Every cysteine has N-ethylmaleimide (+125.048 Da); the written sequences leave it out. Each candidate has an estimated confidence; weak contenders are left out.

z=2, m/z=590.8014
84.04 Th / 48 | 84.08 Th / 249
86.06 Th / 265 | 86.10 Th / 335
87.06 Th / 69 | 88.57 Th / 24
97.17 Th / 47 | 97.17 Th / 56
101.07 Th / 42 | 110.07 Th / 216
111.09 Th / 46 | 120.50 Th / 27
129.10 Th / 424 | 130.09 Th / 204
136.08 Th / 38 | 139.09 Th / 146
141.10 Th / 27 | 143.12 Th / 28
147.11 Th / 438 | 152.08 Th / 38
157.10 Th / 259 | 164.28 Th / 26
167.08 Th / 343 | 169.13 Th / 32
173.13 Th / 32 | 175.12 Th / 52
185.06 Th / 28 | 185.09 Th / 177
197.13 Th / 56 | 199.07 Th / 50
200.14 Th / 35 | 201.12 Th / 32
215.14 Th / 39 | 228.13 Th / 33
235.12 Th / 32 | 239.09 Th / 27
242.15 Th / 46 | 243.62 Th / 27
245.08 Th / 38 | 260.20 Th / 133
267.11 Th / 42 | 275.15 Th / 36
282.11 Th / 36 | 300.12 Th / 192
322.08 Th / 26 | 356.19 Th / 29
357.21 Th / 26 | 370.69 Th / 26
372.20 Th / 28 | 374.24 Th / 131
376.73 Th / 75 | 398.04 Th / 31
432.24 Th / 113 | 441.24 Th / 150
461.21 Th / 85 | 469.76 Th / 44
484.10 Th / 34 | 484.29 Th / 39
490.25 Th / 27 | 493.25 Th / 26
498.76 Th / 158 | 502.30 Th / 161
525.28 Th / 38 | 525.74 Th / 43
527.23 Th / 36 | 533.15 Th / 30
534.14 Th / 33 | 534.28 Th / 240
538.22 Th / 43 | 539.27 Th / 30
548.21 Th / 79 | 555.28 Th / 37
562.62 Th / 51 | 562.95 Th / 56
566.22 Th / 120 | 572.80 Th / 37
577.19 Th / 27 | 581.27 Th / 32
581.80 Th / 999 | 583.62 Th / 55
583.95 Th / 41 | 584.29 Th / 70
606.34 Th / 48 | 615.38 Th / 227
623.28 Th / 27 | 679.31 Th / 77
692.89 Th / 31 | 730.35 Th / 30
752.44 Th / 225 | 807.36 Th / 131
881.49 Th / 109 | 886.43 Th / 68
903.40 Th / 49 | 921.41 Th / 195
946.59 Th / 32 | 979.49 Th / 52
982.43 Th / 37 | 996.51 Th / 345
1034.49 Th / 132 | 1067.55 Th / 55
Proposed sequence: (+42.01)-AADEHLQNLK, probability 80%; or anything else, probability 20%
Measured neutral mass: 1179.588 Da
Labelled peaks: y1 147.11, y2 260.20, y3 374.24, y4 502.30, y5 615.38, y6 752.44, y6^2 376.73, y7 881.49, y7^2 441.24, y8 996.51, y8^2 498.76, y9 1067.55, y9^2 534.28, b2 185.09, b3 300.12, b5 566.22, b6 679.31, b7 807.36, b8 921.41, b8^2 461.21, b9 1034.49, y1-18 129.10, y1-17 130.09, y3-17 357.21, y4-18 484.29, y7-18^2 432.24, y8-17 979.49, y8-17^2 490.25, y9-18^2 525.28, b2-18 167.08, b3-18 282.11, b5-18 548.21, b8-18 903.40, a1 86.06, a2 157.10, a5 538.22, parent-18^2 581.80, internal NL-28 200.14, internal NL 228.13, internal LQ 242.15, internal DE 245.08, internal EH 267.11, internal LQN 356.19, internal HLQN 493.25, E-18 immonium 84.04, K-17 immonium 84.08, L/I immonium 86.10, N immonium 87.06, Q immonium 101.07, H immonium 110.07

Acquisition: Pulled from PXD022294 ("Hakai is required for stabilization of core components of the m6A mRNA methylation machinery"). The sample was taken from Drosophila melanogaster. Sample conditions: strain: S2R+; material: cells; genotype: control knockdown (lacZ dsRNA). The protein sample was treated with trypsin for digestion. Spectra were recorded on Q Exactive Plus using HCD fragmentation.